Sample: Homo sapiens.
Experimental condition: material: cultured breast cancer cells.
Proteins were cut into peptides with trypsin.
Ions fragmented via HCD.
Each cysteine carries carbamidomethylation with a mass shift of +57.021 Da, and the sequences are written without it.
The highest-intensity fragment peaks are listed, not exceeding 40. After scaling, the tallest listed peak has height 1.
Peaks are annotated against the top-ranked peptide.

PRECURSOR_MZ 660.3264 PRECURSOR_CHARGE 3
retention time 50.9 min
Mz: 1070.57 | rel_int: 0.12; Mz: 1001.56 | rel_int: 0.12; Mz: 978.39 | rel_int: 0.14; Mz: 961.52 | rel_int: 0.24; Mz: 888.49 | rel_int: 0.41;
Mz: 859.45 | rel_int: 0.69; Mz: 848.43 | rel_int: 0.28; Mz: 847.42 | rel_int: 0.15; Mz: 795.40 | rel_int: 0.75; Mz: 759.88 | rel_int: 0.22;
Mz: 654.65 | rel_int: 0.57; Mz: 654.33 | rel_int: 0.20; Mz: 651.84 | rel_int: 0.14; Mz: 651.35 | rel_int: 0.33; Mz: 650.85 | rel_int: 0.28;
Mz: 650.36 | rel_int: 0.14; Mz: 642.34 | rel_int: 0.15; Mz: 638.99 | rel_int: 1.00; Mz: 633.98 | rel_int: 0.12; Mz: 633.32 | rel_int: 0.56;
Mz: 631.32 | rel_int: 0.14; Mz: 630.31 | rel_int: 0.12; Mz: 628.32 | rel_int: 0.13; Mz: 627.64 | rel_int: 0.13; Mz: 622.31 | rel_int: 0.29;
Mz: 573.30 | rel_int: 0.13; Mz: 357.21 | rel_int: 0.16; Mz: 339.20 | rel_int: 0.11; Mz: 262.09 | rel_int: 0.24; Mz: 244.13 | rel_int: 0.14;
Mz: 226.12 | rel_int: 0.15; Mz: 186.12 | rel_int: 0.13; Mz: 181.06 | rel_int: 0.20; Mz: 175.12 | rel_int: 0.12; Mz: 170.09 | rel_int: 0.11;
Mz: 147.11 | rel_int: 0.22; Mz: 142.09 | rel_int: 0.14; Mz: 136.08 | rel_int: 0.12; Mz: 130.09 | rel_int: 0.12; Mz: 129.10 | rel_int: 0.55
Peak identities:
638.99  prec-CH4SO³⁺
795.40  y13²⁺
859.45  y14²⁺
654.65  prec-NH3³⁺
129.10  y1-H2O
888.49  y7
622.31  y15³⁺
262.09  b2
759.88  y12²⁺
147.11  y1
654.33  prec-H2O³⁺
573.30  y14³⁺
130.09  y1-NH3
Best match: NM[+15.9949]KAQEEMISELRQQK
Probability: 0.90
PTMs: oxidation on M2; Precursor error: -1.9 ppm; Bonds covered: 6 of 15; Source protein: Citron Rho-interacting kinase (CIT, O14578); Residues: 801-816; Species: Homo sapiens; Precursor neutral mass: 1977.957 Da; Order not fixed by the main ion series: Q5-I9, S10-Q15